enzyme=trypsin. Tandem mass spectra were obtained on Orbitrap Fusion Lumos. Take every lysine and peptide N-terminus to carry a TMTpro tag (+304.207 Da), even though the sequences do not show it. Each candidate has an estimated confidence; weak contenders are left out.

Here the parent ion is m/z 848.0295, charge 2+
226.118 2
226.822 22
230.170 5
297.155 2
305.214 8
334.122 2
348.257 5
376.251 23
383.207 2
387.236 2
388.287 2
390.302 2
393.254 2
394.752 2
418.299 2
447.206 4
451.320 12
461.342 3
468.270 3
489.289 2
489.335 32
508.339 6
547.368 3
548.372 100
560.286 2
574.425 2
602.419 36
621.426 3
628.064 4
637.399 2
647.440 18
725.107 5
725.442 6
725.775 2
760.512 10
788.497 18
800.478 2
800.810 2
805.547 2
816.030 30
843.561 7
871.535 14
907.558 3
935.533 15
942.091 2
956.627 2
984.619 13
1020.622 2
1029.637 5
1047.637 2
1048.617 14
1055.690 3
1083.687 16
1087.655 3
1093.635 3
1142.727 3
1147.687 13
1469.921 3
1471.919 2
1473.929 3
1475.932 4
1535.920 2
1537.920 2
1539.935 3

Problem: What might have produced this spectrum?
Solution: AILWM[Oxidation]IVPK 99%

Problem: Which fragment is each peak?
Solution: y1 = 451.320; y2 = 548.372; y3 = 647.440; y5 = 907.558; y6 = 1093.635; b1 = 376.251; b2 = 489.335; b3 = 602.419; b4 = 788.497; b5 = 935.533; b6 = 1048.617; b7 = 1147.687; y5-CH4SO = 843.561; y6-CH4SO = 1029.637; y7-CH4SO = 1142.727; b5-CH4SO = 871.535; b6-CH4SO = 984.619; b7-CH4SO = 1083.687; a1 = 348.257; a2 = 461.342; a3 = 574.425; a6 = 1020.622; prec-CH4SO++ = 816.030; internal WM[Oxidation] = 334.122; internal LWM[Oxidation] = 447.206; internal ILWM[Oxidation] = 560.286; cleaved tag = 305.214

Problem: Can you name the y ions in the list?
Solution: y1, y2, y3, y5 and y6.